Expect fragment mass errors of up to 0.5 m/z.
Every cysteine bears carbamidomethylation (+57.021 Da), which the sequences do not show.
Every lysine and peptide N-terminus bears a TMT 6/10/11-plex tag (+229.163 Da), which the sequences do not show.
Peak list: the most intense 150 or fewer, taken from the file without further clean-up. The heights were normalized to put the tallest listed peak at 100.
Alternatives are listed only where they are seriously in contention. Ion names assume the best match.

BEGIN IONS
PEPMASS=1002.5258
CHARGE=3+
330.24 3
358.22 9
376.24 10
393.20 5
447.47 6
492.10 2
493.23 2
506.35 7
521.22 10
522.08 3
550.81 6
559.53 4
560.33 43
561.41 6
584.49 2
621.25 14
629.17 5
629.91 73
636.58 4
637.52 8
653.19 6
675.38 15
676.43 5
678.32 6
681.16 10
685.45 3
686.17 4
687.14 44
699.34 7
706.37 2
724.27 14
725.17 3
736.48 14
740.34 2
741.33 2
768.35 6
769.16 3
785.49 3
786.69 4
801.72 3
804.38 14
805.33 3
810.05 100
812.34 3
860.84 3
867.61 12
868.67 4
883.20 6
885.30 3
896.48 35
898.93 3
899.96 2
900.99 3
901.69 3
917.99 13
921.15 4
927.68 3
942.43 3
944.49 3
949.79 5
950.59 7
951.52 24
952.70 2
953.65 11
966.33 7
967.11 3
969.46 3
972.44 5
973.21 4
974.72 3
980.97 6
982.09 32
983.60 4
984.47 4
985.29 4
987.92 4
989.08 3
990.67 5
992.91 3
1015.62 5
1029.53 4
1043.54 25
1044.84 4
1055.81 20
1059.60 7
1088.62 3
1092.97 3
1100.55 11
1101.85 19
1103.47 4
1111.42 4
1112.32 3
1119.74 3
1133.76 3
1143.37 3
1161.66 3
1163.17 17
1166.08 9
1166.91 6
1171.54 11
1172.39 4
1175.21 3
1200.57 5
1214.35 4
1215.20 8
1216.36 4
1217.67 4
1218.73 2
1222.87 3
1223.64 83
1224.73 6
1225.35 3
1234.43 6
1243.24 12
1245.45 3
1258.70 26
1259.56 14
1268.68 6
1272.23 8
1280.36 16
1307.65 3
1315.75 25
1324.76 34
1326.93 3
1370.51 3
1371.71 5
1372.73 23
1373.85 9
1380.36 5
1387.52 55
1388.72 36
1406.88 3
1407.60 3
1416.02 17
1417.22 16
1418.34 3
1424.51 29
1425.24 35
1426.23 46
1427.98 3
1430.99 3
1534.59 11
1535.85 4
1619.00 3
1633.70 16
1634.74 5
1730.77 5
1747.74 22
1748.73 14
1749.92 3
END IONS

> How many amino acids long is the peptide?
20 residues long.

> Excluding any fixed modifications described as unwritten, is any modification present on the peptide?
None to report.

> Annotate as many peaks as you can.
y1 +K 376.24
y3 +LA 560.33
y4 +D 675.38
y5 +E 804.38
y6 +K 1161.66
y7 +P 1258.70
y7²⁺ 629.91
y8 +N 1372.73
y8²⁺ 687.14
y9²⁺ +V 736.48
y10²⁺ +F 810.05
y11²⁺ +D 867.61
y12²⁺ +T 917.99
y13²⁺ +A 953.65
y14²⁺ +G 982.09
y15²⁺ +F 1055.81
y17²⁺ +SQ 1163.17
y18²⁺ +C 1243.24
y19²⁺ +Y 1324.76
b1 +Q 358.22
b2 +Y 521.22
b3 +C 681.16
b4 +S 768.35
b5 +Q 896.48
b6 +F 1043.54
b7 +G 1100.55
b8 +A 1171.54
b10 +TD 1387.52
b11 +F 1534.59
b12 +V 1633.70
b13 +N 1747.74
b15²⁺ +PK 1101.85
b16²⁺ +E 1166.08
b17²⁺ +D 1223.64
b18²⁺ +L 1280.36
b19²⁺ or y19-H2O²⁺ 1315.75
b2 M+1 522.08
y3 M+1 561.41
y4 M+1 676.43
b4 M+1 769.16
y5 M+1 805.33
b8 M+1 1172.39
y7 M+1 1259.56
y8 M+1 1373.85
b12 M+1 1634.74
b13 M+1 1748.73

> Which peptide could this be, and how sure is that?
1. QYCSQFGATDFVNPKEDLAK (prob. 99%)

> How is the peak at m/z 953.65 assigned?
m/z 953.65 corresponds to y13²⁺, i.e. the last 13 residues (ATDFVNPKEDLAK), charge 2+.

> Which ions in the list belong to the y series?
y1, y3, y4, y5, y6, y7, y8, y9, y10, y11, y12, y13, y14, y15, y17, y18 and y19.